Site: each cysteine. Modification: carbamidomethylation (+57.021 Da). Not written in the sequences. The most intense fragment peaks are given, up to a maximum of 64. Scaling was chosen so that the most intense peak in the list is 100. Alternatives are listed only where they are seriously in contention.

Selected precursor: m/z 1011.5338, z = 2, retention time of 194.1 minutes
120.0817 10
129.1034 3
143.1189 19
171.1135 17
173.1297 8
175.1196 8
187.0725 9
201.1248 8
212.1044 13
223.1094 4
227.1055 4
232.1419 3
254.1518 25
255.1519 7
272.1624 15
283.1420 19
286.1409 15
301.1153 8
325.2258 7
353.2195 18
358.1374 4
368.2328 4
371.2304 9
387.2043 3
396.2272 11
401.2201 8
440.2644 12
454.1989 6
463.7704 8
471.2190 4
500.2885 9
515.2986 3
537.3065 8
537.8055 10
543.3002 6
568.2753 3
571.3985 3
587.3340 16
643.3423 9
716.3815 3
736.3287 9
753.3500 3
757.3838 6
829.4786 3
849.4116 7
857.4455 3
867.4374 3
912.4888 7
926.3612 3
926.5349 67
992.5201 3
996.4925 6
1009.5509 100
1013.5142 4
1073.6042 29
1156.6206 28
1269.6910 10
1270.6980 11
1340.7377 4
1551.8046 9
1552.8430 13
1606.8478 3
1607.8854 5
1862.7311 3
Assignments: 175.1196: y1; 440.2644: y4; 587.3340: y5; 716.3815: y6; 912.4888: y8; 1009.5509: y9; 1156.6206: y10; 1269.6910: y11; 1340.7377: y12; 171.1135: b2; 286.1409: b3; 471.2190: b5; 568.2753: b6; 753.3500: b8; 1013.5142: b10; 992.5201: y9-NH3; 454.1989: b5-NH3; 736.3287: b8-NH3; 849.4116: b9-NH3; 996.4925: b10-NH3; 143.1189: a2; 187.0725: internal-DA; 212.1044: internal-NP; 283.1420: internal-ANP; 301.1153: internal-DAN; 396.2272: internal-PNAL; 120.0817: Imm-F; 1270.6980: y11 isotope
Candidate: GIDANPNALFPPVEFPAPR
Chance of being right: 0.99
Elemental formula: C94H140N24O26 | Precursor mass error: +7.9 ppm | Protein's organism: Homo sapiens

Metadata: The sample analysed here came from Homo sapiens. Experimental condition: method: Q Exactive, LC-MS/MS. For these spectra the fragmentation method was HCD.